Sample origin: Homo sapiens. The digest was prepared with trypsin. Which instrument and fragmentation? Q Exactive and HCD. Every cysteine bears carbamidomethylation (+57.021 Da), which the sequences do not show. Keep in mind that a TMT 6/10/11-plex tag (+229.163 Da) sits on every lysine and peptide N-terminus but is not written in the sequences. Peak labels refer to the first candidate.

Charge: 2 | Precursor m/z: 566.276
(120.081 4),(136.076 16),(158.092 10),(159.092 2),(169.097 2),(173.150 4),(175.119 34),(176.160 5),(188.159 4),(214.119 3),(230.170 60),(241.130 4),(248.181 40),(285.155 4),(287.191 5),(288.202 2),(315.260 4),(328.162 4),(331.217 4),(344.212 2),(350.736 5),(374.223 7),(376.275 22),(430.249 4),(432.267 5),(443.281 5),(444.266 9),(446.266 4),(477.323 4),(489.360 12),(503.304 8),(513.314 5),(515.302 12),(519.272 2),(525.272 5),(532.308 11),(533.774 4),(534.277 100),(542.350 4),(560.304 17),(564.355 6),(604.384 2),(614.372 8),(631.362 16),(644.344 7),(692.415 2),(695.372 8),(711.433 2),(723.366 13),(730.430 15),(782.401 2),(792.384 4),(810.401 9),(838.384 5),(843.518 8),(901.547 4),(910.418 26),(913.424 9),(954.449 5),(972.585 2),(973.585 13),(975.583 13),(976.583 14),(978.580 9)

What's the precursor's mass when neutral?
(m/z − 1.00728) × 2 = 1130.537 Da.

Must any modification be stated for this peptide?
Yes. Modification entry: oxidation on M6.

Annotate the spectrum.
| m/z | ion |
|---|---|
| 175.119 | y1 |
| 287.191 | b1 |
| 374.223 | b2 |
| 560.304 | b3 |
| 723.366 | b4 |
| 810.401 | b5 |
| 158.092 | y1-NH3 |
| 792.384 | b5-H2O |
| 532.308 | a3 |
| 695.372 | a4 |
| 782.401 | a5 |
| 534.277 | precursor-CH4SO 2+ |
| 136.076 | imm. Y |
| 159.092 | imm. W |
| 230.170 | intact tag |

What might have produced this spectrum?
GSWYSM[Oxidation]R
Chance of being right: 98%

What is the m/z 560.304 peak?
The ion b3 accounts for m/z 560.304: the first 3 residues (GSW), charge 1+.

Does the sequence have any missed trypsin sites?
No, none.

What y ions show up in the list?
y1.